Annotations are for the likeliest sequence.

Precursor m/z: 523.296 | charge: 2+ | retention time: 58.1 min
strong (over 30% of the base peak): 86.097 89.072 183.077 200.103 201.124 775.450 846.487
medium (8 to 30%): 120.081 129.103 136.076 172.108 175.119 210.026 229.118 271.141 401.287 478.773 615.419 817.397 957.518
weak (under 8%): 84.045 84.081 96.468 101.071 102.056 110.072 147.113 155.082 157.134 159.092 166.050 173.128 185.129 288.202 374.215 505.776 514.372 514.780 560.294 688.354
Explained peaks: 175.119 y1 +R | 288.202 y2 +L | 401.287 y3 +L | 514.372 y4 +I | 615.419 y5 +T | 775.450 y6 +C[+57.0215] | 846.487 y7 +A | 200.103 b2 +AQ | 271.141 b3 +A | 957.518 y8-17 | 478.773 y8-18^2+ | 183.077 b2-17 | 172.108 a2 | 514.780 precursor-17^2+ | 84.045 imm(Q-17) | 86.097 imm(L/I) | 101.071 imm(Q)
Call: AQAC[+57.0215]TILLR [99%]
Theoretical neutral mass: 1044.5750 Da; Bonds covered: 7 of 8; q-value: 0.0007; Protein match: T-complex protein 1 subunit eta (WBGene00273079, A0A2A6C5A1); Protein positions: 367-375; Organism: Pristionchus pacificus; Neutral mass: 1044.577 Da; Residues the ladder does not order: A1-Q2

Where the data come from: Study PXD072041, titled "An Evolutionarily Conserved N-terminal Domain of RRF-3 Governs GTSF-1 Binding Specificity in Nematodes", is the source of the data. Species in the dataset: Caenorhabditis briggsae and Pristionchus pacificus. Experimental condition: material: whole animals (gravid adults); genotype: wild type; treatment: IgG control (rabbit IgG); time: adult; extract: immunoprecipitation. The digesting enzyme was trypsin. Fragmentation: HCD; instrument: Q Exactive Plus.